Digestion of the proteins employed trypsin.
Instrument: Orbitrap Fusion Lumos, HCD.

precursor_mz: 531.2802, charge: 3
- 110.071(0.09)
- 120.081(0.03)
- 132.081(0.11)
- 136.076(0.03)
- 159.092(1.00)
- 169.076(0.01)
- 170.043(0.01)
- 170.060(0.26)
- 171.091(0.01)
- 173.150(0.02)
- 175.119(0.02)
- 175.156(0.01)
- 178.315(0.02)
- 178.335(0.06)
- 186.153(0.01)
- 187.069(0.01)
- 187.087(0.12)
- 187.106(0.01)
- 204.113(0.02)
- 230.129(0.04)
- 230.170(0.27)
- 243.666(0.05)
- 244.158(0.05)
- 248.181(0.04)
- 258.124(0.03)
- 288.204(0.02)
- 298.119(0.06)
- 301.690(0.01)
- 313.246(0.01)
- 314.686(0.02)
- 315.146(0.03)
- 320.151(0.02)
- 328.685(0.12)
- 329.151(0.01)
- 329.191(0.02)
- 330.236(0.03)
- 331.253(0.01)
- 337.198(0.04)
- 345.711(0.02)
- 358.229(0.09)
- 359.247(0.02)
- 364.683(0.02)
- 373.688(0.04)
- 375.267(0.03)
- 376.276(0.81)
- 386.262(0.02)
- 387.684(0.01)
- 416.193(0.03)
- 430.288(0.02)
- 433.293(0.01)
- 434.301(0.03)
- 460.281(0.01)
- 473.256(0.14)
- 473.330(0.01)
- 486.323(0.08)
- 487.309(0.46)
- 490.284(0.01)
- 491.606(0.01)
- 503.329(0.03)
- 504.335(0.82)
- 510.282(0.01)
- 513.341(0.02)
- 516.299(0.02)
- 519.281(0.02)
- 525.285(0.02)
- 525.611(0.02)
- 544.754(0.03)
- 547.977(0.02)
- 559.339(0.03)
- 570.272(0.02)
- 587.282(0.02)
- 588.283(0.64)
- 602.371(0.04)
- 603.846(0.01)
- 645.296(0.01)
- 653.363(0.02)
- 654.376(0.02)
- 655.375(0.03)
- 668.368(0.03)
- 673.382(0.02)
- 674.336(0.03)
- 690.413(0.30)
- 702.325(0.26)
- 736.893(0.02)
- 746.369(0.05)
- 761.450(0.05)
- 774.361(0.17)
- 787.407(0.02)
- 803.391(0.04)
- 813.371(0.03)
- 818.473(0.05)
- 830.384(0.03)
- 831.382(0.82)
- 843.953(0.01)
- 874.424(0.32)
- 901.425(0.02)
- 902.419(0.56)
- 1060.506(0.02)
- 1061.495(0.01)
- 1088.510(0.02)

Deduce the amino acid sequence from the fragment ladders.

The precursor has m/z 531.2802 and charge 3+, which gives a neutral mass of 1590.819 Da.

y ladder as read from the C-terminus, with water plus a proton (19.018) as the base:
y1 376.276: +357.258 = K(+229.16)
y2 504.335: +128.059 = Q
y3 690.413: +186.078 = W
y4 761.450: +71.037 = A
y5 818.473: +57.023 = G
MH+ minus the last y ion: 773.35 = a stretch of undetermined residues

b ladder from the N-terminus, baseline proton = 1.007:
b1 358.229: +357.222 = Q with the terminal +229.16
b2 473.256: +115.027 = D
b3 588.283: +115.027 = D
b4 774.361: +186.078 = W
b5 831.382: +57.021 = G
b6 902.419: +71.037 = A
b7 1088.510: +186.091 = W
Last b -> MH+ - H2O (whole peptide): 485.31 = a gap, perhaps K(+229.16) + Q

Match: [+229.1629]-QDDWGAWQK[+229.1629], calculated mass 1590.820 Da.

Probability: 99%
Peak assignments: imm(W) (159.09), y2+ (504.34), b5+ (831.38), y1+ (376.28), b3+ (588.28), b6+ (902.42), y2-NH3+ (487.31), a6+ (874.42), y3+ (690.41), tag ion (230.17), b4+ (774.36), b2+ (473.26), b1+ (358.23), y2-H2O+ (486.32), y2-NH3++ (244.16), y4+ (761.45), a4+ (746.37), y5+ (818.47), a5+ (803.39), y3-NH3++ (337.20), internal-AW-CO (230.13), internal-WQ (315.15), internal-AW (258.12), b5-H2O+ (813.37), a1+ (330.24), y3++ (345.71), y3-NH3+ (673.38), b3-H2O+ (570.27), b7+ (1088.51), a7+ (1060.51), y1-NH3+ (359.25), precursor-NH3+++ (525.61)